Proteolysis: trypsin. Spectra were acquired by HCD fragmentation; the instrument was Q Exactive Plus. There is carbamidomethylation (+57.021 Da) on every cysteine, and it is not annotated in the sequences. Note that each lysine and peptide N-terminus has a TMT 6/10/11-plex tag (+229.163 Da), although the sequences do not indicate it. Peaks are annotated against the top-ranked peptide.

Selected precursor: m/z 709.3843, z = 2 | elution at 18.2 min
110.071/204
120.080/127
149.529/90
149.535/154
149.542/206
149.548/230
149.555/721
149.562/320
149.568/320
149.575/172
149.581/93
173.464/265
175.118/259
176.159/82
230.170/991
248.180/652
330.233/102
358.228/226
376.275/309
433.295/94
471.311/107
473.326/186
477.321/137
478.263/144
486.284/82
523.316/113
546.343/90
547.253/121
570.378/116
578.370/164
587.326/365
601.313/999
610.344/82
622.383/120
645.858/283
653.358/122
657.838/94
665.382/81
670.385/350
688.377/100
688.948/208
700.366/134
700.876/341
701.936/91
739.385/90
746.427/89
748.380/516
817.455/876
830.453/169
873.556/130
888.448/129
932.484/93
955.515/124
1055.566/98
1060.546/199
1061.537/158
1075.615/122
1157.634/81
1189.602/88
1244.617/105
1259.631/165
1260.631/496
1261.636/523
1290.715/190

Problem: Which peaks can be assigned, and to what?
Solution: 120.080 is imm(F), 175.118 is y1, 230.170 is tag ion, 330.233 is a1, 358.228 is b1, 486.284 is b2, 601.313 is b3, 653.358 is y6-NH3, 670.385 is y6, 700.876 is parent-NH3^2, 748.380 is b4, 817.455 is y7, 932.484 is y8, 1055.566 is b7, 1060.546 is y9

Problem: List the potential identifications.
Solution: QQDFPPLTSR - almost certain

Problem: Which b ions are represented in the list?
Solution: b1, b2, b3, b4 and b7.